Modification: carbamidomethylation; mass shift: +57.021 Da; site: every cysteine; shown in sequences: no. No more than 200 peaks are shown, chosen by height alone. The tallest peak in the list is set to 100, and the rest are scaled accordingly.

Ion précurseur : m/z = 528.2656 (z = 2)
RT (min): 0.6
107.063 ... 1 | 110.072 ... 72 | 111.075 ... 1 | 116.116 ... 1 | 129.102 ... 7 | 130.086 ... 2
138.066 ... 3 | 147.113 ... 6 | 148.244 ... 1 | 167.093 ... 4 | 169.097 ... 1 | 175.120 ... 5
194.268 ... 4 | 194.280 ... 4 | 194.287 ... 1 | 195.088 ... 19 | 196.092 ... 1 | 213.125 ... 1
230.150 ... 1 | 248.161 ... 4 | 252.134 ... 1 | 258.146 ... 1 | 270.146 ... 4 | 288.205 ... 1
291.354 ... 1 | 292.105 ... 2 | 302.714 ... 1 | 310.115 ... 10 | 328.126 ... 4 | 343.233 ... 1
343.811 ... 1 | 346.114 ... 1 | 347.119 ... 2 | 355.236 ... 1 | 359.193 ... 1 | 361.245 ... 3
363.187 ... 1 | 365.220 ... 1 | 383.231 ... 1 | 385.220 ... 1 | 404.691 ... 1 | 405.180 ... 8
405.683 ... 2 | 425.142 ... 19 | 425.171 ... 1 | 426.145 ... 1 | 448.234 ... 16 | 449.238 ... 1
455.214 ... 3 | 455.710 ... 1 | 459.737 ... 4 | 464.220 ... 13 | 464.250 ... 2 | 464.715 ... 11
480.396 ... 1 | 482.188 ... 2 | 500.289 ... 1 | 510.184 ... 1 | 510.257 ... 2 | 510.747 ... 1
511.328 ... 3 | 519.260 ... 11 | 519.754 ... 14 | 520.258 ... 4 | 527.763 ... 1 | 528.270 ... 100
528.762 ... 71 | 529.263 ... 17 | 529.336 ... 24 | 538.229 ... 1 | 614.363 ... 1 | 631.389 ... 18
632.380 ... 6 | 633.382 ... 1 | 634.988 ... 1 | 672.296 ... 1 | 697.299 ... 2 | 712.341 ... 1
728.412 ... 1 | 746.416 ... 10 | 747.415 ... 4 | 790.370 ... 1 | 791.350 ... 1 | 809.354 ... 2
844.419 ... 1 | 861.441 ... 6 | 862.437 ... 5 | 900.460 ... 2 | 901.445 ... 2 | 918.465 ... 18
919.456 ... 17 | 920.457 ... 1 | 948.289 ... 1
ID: HGDDLRNTK (confidence 0.85)
Chemical formula: C42H70N16O16 | Calculated mass: 1054.5156 Da | Explained intensity: 41% | Cleavages seen: 7 of 8
What each peak is:
m/z 147.113: y1
m/z 248.161: y2
m/z 631.389: y5
m/z 746.416: y6
m/z 861.441: y7
m/z 918.465: y8
m/z 459.737: y8^2
m/z 195.088: b2
m/z 310.115: b3
m/z 425.142: b4
m/z 538.229: b5
m/z 404.691: b7^2
m/z 455.214: b8^2
m/z 129.102: y1-18
m/z 130.086: y1-17
m/z 230.150: y2-18
m/z 614.363: y5-17
m/z 728.412: y6-18
m/z 844.419: y7-17
m/z 900.460: y8-18
m/z 901.445: y8-17
m/z 292.105: b3-18
m/z 791.350: b7-17
m/z 167.093: a2
m/z 519.260: precursor-18^2
m/z 519.754: precursor-17^2
m/z 385.220: int(DLR)
m/z 110.072: immonium H
m/z 111.075: immonium H iso1
m/z 196.092: b2 iso1
m/z 426.145: b4 iso1
m/z 520.258: precursor-17^2 iso1
m/z 747.415: y6 iso1

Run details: organism=Homo sapiens. Sample details: material: saliva; clinical group: healthy; fraction: 1. Peptides were generated by digestion with trypsin. Fragmented by HCD.